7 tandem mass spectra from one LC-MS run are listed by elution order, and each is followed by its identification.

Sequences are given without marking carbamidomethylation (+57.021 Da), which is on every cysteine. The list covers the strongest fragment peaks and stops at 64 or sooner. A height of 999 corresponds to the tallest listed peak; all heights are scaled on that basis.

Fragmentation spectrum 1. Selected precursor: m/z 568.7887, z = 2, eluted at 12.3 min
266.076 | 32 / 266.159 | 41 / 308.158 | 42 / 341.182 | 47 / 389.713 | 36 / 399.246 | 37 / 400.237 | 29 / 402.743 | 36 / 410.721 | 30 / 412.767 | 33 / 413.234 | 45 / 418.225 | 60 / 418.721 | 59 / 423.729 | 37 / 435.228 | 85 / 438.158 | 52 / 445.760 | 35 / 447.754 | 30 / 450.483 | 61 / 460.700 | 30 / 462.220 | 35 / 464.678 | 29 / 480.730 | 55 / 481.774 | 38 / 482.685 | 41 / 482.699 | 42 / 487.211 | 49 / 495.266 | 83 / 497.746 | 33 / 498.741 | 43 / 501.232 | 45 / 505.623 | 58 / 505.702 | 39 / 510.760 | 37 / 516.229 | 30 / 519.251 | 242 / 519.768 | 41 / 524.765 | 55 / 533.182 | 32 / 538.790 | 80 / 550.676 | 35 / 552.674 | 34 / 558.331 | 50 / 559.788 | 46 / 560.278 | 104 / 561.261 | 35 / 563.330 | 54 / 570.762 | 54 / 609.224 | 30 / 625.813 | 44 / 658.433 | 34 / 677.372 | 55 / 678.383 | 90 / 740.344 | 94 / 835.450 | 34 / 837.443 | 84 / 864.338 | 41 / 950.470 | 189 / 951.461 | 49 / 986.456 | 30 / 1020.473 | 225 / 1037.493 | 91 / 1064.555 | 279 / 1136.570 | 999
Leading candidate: VSDGTNKPYR - 99%
Chemical formula: C48H77N15O17; Calculated monoisotopic mass: 1135.5622 Da; Share of listed intensity explained: 47%; Neutral mass: 1135.563 Da
Assigned peaks:
1136.570	parent
519.251	y9^2
1020.473	y9-17
950.470	y8
560.278	parent-17^2
1037.493	y9
435.228	y3
418.225	y7^2
677.372	y5
563.330	y4
559.788	parent-18^2
389.713	y6^2
835.450	y7

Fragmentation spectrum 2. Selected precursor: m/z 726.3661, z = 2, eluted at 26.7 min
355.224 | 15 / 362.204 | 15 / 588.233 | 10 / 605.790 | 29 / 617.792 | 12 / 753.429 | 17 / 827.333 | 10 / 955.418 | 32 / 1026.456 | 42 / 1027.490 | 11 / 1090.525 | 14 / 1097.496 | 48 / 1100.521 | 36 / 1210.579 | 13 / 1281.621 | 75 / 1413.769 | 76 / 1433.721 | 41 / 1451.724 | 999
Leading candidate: AVALAAQQIADGSAK and a potassium ion in place of a proton (+37.956 Da), position not fixed by the fragments - 90%
Neutral mass: 1450.718 Da
Assigned peaks:
1451.724	parent
1281.621	y13
1097.496	y11
1026.456	y10
955.418	y9
605.790	y12^2
753.429	b8
362.204	y4
1090.525	b11
1210.579	y12

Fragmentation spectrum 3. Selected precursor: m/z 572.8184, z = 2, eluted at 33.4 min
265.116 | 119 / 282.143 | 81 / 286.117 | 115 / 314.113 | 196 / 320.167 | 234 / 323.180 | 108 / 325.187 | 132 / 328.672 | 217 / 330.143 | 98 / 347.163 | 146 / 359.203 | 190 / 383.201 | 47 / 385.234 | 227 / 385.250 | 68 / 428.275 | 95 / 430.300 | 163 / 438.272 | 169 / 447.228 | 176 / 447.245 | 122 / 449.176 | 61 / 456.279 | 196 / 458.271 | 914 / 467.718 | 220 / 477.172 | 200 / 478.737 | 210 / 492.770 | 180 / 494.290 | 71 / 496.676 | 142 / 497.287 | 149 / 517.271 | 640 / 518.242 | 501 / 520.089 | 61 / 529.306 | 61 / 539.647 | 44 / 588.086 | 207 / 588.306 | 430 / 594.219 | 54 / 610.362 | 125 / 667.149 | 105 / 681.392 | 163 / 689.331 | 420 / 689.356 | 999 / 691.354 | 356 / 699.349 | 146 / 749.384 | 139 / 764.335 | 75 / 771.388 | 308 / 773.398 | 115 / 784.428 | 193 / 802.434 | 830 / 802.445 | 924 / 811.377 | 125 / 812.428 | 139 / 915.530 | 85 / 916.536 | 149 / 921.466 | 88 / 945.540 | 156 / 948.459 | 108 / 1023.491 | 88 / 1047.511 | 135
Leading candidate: AASLLTAAVDGR - 99%
Chemical formula: C48H85N15O17; Calculated monoisotopic mass: 1143.6248 Da; Share of listed intensity explained: 41%; Neutral mass: 1143.622 Da
Assigned peaks:
689.356	y7
802.445	y8
458.271	y9^2
517.271	y5
588.306	y6
456.279	b5
784.428	y8-18
492.770	y10-18^2
438.272	b5-18
681.392	b8-18
347.163	y3
325.187	b4-18
610.362	b7-18
330.143	y3-17
915.530	y9

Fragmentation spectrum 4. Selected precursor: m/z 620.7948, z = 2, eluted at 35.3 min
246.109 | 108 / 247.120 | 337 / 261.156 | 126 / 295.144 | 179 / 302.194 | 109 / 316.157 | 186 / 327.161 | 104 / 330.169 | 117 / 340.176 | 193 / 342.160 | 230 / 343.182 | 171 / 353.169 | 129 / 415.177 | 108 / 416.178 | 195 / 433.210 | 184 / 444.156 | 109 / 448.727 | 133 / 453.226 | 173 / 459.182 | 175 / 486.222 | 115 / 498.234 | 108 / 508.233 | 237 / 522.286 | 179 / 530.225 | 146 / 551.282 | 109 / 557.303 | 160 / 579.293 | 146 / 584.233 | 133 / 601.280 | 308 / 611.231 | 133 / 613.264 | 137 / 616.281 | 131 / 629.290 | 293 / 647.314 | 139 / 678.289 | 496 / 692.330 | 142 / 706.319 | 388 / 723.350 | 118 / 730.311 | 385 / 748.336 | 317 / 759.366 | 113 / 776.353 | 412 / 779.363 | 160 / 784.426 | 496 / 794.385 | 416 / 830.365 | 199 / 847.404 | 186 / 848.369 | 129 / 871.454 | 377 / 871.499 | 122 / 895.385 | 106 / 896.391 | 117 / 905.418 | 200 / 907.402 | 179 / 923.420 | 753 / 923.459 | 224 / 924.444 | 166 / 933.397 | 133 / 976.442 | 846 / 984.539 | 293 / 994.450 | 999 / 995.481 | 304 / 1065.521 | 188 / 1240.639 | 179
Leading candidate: VFFANSGAEAVE - 99%
Chemical formula: C56H81N13O19; Calculated monoisotopic mass: 1239.5772 Da; Share of listed intensity explained: 30%; Neutral mass: 1239.575 Da
Assigned peaks:
994.450	b10
976.442	b10-18
923.420	b9
794.385	b8
776.353	y8
706.319	b7-17
905.418	b9-18
830.365	y9-17
579.293	b5
723.350	b7

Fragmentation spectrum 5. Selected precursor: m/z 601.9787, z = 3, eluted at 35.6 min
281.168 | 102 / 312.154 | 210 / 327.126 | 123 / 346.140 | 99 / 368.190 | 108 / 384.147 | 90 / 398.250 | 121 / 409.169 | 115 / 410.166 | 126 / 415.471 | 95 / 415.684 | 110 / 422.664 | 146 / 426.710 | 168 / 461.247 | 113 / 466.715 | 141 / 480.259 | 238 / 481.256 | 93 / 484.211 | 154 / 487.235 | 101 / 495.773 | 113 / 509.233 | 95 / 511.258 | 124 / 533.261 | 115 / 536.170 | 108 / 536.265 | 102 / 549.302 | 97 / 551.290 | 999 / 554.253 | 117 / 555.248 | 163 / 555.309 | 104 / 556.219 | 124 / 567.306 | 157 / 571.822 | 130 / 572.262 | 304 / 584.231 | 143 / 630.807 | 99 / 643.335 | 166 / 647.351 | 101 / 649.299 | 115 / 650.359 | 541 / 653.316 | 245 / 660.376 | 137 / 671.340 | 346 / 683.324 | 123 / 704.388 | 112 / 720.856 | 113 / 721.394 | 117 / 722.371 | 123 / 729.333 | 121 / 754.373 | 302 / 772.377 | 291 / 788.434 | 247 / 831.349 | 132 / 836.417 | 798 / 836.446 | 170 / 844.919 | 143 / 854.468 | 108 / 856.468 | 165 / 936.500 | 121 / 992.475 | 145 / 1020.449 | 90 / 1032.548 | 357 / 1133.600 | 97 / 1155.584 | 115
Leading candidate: VETNGAVTPVDAVAYAAR - 90%
Chemical formula: C78H126N22O27; Calculated monoisotopic mass: 1802.9163 Da; Share of listed intensity explained: 50%; Neutral mass: 1802.914 Da
Assigned peaks:
551.290	y5
836.417	y8
650.359	y6
1032.548	y10
671.340	b7
572.262	b6
754.373	b8-18
772.377	b8
653.316	b7-18
480.259	y4
312.154	b3-18
643.335	a7
555.248	b6-17
567.306	y11^2
484.211	b5-17
554.253	b6-18
721.394	y7
1133.600	y11

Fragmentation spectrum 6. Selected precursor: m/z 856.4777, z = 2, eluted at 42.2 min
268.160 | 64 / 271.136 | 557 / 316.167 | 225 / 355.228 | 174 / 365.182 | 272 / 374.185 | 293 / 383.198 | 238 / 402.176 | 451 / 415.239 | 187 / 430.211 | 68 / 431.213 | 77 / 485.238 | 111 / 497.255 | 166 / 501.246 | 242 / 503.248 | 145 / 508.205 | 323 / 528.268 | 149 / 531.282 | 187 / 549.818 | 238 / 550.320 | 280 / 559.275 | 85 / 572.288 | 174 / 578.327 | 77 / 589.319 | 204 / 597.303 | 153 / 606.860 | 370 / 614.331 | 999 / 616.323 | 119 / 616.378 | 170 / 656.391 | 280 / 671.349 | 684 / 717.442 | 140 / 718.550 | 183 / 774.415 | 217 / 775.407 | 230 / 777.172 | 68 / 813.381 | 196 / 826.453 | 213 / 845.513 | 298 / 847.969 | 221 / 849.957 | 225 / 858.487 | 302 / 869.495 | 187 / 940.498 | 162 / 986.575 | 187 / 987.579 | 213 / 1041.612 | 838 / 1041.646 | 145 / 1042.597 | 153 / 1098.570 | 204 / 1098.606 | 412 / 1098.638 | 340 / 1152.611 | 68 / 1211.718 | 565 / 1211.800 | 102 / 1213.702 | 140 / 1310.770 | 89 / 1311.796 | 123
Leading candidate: AQAMVIGPTQVTGAIVR - 90%
Chemical formula: C74H130N22O22S; Calculated monoisotopic mass: 1710.9451 Da; Share of listed intensity explained: 46%; Neutral mass: 1710.941 Da
Assigned peaks:
614.331	b6
1041.612	y10
671.349	b7
1211.718	y12
271.136	b3
402.176	b4
1098.638	y11
374.185	a4
550.320	y11^2+i
501.246	b5
549.818	y11^2
847.969	parent-17^2
415.239	internal-AMVI
616.378	y6
597.303	b6-17
1310.770	y13
430.211	internal-QAMV

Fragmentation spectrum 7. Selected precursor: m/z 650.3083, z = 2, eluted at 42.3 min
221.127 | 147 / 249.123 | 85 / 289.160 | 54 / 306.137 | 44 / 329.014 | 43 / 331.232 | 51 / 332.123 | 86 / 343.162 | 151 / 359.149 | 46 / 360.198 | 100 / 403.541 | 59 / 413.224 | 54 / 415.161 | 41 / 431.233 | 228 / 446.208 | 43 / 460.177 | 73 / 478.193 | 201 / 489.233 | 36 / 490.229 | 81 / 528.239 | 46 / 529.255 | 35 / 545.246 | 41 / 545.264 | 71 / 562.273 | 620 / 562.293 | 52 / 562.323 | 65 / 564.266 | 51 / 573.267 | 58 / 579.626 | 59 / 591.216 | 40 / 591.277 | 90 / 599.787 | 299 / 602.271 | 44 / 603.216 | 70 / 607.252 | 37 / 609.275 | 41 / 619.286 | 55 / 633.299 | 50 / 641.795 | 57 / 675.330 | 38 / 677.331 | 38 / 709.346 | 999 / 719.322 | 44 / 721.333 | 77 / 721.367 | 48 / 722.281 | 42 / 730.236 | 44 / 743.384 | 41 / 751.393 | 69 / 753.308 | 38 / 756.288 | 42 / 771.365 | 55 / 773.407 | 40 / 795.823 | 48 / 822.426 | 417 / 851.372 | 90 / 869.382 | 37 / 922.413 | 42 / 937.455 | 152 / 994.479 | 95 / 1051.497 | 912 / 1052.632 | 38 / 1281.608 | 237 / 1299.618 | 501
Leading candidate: TFGGDLFMAAGGR - 99%
Chemical formula: C57H86N16O17S; Calculated monoisotopic mass: 1298.6078 Da; Share of listed intensity explained: 71%; Neutral mass: 1298.602 Da
Assigned peaks:
709.346	y7
1051.497	y11
562.273	y6
1299.618	parent
822.426	y8
599.787	y12^2
431.233	y5
478.193	b5
937.455	y9
343.162	internal-GGDL
221.127	a2
360.198	y4
994.479	y10
591.277	b6
851.372	b8-18
249.123	b2
460.177	b5-18
573.267	b6-18
641.795	parent-17^2
289.160	y3
922.413	b9-18
545.246	y6-17
869.382	b8
489.233	y10-17^2

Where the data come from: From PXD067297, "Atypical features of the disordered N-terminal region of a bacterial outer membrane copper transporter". Sample source (organism): Caulobacter vibrioides NA1000. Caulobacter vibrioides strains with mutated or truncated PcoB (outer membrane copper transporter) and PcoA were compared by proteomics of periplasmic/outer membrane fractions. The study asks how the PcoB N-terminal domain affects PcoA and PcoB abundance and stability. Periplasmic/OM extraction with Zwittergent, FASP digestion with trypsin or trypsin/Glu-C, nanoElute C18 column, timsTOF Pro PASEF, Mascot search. Enzyme used for proteolysis: trypsin. The instrument was timsTOF Pro.